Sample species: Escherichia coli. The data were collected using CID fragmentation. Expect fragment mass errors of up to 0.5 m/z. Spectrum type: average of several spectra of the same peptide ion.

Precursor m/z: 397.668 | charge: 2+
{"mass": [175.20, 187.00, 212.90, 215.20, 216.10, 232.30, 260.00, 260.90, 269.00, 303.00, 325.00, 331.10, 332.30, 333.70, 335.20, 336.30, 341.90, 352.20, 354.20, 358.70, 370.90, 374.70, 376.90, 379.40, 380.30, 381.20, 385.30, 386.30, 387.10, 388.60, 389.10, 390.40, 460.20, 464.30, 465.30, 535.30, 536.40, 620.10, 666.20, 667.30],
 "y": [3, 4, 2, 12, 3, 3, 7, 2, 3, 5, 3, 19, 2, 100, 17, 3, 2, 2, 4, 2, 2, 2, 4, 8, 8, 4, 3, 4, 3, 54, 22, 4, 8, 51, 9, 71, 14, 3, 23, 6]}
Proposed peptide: GAMAEC(cam)R (confidence 0.99)
Mods: carbamidomethylation on C6; Formula: C29H51N11O11S2; Calculated monoisotopic mass: 793.3211 Da; Matched intensity: 77%; Protein: Bifunctional protein PutA (putA, P09546); Order taken from the database: G1-A2
Annotated peaks: 175.20 (y1); 335.20 (y2); 464.30 (y3); 535.30 (y4); 666.20 (y5); 333.70 (y5 2+); 260.00 (b3); 331.10 (b4); 460.20 (b5); 620.10 (b6); 388.60 (precursor-H2O 2+); 465.30 (y3 13C); 536.40 (y4 13C); 667.30 (y5 13C)